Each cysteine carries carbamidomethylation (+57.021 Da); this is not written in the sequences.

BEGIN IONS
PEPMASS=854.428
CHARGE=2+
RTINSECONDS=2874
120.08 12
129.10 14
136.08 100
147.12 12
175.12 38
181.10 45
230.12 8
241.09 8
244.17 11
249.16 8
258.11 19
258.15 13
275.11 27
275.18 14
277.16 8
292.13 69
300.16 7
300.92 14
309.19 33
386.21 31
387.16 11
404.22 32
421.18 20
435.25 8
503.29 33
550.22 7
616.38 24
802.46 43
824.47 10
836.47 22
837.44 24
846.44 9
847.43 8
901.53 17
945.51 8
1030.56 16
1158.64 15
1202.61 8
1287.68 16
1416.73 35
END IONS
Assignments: 129.10 = y1-18, 136.08 = Y immonium, 147.12 = y1, 230.12 = int(QE-28), 258.11 = int(QE), 258.15 = y2-17, 275.11 = b2-17, 275.18 = y2, 292.13 = b2, 386.21 = y3-18, 387.16 = int(QEE), 404.22 = y3, 421.18 = b3, 503.29 = y4, 550.22 = b4, 616.38 = y5, 802.46 = y6, 901.53 = y7, 1030.56 = y8, 1158.64 = y9, 1287.68 = y10, 1416.73 = y11
Putative IDs:
1. YQEEQEVWLVEQK - very strong
Mods: none; Matched intensity: 67%; Cleavages seen: 11 of 12; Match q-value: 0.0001; Organism: Brochothrix thermosphacta; Precursor neutral mass: 1706.841 Da

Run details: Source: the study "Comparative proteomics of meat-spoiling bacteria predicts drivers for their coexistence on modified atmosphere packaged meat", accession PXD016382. Digestion was done with trypsin. Run on Q Exactive HF-X, fragmented with HCD.